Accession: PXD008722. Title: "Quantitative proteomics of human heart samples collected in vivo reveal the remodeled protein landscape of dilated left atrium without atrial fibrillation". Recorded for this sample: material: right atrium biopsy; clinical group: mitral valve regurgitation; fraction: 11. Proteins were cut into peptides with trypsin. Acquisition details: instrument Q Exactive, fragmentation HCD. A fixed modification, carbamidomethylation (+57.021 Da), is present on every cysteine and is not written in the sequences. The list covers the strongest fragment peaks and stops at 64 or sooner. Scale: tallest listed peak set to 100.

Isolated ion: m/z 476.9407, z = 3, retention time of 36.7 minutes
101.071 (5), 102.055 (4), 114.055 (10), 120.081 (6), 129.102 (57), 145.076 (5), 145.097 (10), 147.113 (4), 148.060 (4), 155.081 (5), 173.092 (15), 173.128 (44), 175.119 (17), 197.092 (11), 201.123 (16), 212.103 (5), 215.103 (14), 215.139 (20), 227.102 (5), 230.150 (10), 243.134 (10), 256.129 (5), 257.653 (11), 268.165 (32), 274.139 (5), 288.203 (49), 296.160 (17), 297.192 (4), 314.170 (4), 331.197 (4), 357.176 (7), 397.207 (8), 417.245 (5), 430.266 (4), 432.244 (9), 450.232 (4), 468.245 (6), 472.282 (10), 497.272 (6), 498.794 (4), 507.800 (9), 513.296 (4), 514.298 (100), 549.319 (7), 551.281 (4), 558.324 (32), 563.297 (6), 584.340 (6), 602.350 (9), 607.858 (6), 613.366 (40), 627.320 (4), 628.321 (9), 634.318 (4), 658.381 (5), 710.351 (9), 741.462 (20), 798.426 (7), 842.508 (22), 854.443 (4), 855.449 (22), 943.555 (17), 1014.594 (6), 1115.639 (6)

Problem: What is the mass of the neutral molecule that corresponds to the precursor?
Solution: 1427.800 Da, the result of (m/z minus 1.00728) times 3.

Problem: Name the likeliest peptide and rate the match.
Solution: (ac)-ATVTATTKVPEIR
Probability: 99%

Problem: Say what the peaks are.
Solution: 514.298: y4; 288.203: y2; 173.128: int TV-CO; 613.366: y5; 558.324: y10++; 842.508: y7; 215.139: int EI-CO; 741.462: y6; 175.119: y1; 296.160: b3-H2O; 943.555: y8; 201.123: int TV; 173.092: int TA; 215.103: b2; 257.653: y4++; 197.092: b2-H2O; 230.150: int TK; 145.097: int TA-CO; 243.134: int EI; 472.282: y8++; 114.055: b1; 507.800: y9++; 397.207: b4-H2O; 549.319: y10-H2O++; 1014.594: y9; 607.858: y11++; 468.245: b5-H2O; 497.272: y4-NH3; 1115.639: y10; 256.129: int TAT-H2O; 155.081: int TA-H2O; 417.245: y3; 658.381: y12++; 227.102: int PE; 274.139: int TAT; 102.055: imm. E; 331.197: int TTK; 314.170: b3; 498.794: y9-H2O++; 430.266: int TTKV

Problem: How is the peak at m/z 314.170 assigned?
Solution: For m/z 314.170, the assignment is b3: the first 3 residues (ATV), charge 1+.

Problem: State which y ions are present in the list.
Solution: y1, y2, y3, y4, y5, y6, y7, y8, y9, y10, y11 and y12.

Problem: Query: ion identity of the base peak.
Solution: Peak m/z 514.298 -> y4: the last 4 residues (PEIR), charge 1+.